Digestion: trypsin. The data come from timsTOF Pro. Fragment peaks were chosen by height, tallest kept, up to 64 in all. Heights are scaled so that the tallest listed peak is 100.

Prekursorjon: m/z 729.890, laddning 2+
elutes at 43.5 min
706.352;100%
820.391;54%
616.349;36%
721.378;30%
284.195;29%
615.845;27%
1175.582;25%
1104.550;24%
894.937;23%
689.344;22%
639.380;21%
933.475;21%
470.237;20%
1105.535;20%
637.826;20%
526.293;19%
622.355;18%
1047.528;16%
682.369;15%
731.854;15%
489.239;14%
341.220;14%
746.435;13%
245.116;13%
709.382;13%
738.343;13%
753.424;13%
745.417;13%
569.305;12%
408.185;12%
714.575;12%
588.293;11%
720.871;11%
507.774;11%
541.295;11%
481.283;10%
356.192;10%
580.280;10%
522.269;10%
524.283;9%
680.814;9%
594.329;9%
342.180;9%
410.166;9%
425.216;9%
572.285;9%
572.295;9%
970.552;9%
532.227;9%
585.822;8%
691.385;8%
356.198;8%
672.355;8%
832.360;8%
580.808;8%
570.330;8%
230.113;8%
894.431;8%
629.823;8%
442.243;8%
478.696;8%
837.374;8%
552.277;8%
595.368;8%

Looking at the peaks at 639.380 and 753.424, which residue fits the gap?
The gap amounts to 114.044; the matching residue is asparagine (N) at residue mass 114.043.

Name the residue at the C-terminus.
Arginine [R].

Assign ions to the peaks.
y(4) at 522.269; y(6) +PS at 706.352; y(7) +N at 820.391; y(8) +L at 933.475; y(9) +N at 1047.528; y(10) +G at 1104.550; y(11) +A at 1175.582; y(11)++ at 588.293; y(12)++ +V at 637.826; b(3) +ALV at 284.195; b(6) +AGN at 526.293; b(7) +L at 639.380; b(8) +N at 753.424; b(7)-NH3 at 622.355; precursor-H2O++ at 720.871; precursor-NH3++ at 721.378; int. LVAG at 341.220; int. AGNL at 356.192

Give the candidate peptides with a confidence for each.
ALVAGNLNPSEFAR 0.99

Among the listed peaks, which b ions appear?
b3, b6, b7 and b8.

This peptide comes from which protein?
3,4-dihydroxy-2-butanone 4-phosphate synthase (ribB, A0A5C6LG96), residues 110 to 123.

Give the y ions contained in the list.
y4, y6, y7, y8, y9, y10, y11 and y12.